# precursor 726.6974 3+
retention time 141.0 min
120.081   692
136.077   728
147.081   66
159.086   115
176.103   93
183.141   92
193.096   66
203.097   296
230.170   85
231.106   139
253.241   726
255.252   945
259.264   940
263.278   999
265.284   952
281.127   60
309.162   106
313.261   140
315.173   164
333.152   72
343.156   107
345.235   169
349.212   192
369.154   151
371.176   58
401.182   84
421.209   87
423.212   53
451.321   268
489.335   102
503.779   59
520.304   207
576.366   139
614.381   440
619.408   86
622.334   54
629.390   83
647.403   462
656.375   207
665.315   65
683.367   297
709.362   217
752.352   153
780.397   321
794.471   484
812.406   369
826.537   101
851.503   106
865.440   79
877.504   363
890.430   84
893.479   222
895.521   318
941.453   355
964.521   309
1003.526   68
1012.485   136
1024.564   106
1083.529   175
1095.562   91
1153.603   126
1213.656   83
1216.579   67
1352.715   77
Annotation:
136.077  imm Y
812.406  b4
941.453  b5
780.397  y7
964.521  y9
683.367  b3
893.479  y8
709.362  y6
520.304  b2
1083.529  b7
1012.485  b6
1095.562  y10
622.334  y5
Assignment: [+304.2071]-TNYEEAAMAIASLNGYR - almost certain
Elemental formula: C88[13C]7H149N23[15N]2O31S; Explained intensity: 23%; Measured neutral mass: 2177.070 Da; Termini: one end was not made by the enzyme

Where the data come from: Biological source: Cricetulus griseus. Sample conditions: run type: fraction series; strain: CHO-K1 GS; material: cells; extract: tryptic peptides, high pH reversed-phase fraction; fraction: fraction 3. The peptides result from digestion with trypsin. The instrument in this experiment was timsTOF Pro.